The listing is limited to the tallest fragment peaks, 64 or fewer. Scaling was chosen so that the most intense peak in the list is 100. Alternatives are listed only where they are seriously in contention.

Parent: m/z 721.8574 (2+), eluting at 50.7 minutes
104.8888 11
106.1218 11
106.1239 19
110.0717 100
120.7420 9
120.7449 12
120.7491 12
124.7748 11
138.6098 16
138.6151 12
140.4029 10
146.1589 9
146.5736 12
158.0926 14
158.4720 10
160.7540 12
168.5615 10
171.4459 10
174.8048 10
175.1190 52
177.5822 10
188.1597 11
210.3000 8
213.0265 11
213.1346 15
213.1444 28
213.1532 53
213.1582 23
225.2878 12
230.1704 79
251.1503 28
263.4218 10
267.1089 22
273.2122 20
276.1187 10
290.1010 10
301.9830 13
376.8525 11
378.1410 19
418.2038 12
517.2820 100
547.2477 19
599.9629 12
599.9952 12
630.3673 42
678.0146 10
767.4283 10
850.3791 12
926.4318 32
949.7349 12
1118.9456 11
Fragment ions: 110.0717 is imm. H | 158.0926 is y1-NH3 | 175.1190 is y1 | 230.1704 is cleaved tag | 273.2122 is a1 | 418.2038 is y3 | 517.2820 is b3 | 547.2477 is y4 | 630.3673 is b4 | 767.4283 is b5 | 926.4318 is y7
Proposed peptide: [TMT6plex]-ATDLHEEQDR
Chance of being right: 0.99
Mods: a TMT 6/10/11-plex tag on the N-terminus | Molecular formula: C56[13C]4H96N17[15N]O23 | Calculated monoisotopic mass: 1441.7000 Da | Precursor mass error: +0.2 ppm | Explained intensity: 46% | Bond coverage: 6 of 9 | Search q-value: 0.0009 | Observed mass: 1441.700 Da

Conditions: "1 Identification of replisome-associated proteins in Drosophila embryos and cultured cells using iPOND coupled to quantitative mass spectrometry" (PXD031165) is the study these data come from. The sample originates from Drosophila melanogaster. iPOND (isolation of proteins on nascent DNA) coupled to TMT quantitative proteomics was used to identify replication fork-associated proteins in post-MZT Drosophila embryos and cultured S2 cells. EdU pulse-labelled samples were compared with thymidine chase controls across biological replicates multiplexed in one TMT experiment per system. The sample: material: whole embryos; time: 3-5 h after egg laying (post-MZT); extract: iPOND streptavidin pull-down of EdU-labelled nascent chromatin; multiplexed conditions: EdU pulse and thymidine chase replicates. Proteolytic enzyme: trypsin. Fragmentation was done with HCD.